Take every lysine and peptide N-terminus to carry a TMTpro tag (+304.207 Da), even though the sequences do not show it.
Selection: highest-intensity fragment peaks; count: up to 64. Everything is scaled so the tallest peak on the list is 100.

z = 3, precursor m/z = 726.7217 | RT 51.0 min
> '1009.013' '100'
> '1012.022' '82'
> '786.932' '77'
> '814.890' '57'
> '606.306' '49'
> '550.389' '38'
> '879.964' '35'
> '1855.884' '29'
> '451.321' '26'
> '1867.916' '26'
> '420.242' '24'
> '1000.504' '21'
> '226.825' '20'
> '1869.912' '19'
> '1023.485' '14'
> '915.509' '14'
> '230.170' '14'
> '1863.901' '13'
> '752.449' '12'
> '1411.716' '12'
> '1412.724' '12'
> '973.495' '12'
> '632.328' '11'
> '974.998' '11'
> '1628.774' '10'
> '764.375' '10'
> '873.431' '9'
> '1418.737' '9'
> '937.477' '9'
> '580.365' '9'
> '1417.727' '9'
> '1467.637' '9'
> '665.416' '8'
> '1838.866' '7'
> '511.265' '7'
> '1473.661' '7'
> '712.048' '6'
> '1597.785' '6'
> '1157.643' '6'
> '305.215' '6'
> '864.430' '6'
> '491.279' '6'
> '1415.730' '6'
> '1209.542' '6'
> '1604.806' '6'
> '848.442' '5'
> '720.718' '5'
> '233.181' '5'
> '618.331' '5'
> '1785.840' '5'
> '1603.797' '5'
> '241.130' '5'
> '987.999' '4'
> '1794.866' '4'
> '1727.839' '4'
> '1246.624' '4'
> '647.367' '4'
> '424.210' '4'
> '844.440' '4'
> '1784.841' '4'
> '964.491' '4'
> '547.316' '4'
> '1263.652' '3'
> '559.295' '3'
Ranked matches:
1) DADGTTRLEYSDVK (near certain)
Mods: only the fixed ones
Matched intensity: 44%
Bond coverage: 10 of 13
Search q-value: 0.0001
Neutral mass: 2177.143 Da
Identified fragments:
305.215  whole tag
420.242  b1
451.321  y1
491.279  b2
511.265  b7^2+
550.389  y2
559.295  b8-NH3^2+
606.306  b3
632.328  b9^2+
665.416  y3
720.718  prec-H2O^3+
752.449  y4
764.375  b5
786.932  y11^2+
814.890  b12^2+
844.440  y12^2+
864.430  b13^2+
879.964  y13^2+
915.509  y5
1157.643  y7
1246.624  b9-NH3
1263.652  b9
1628.774  b12
1727.839  b13

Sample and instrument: Proteolysis was carried out with trypsin. Data were collected on Orbitrap Fusion Lumos.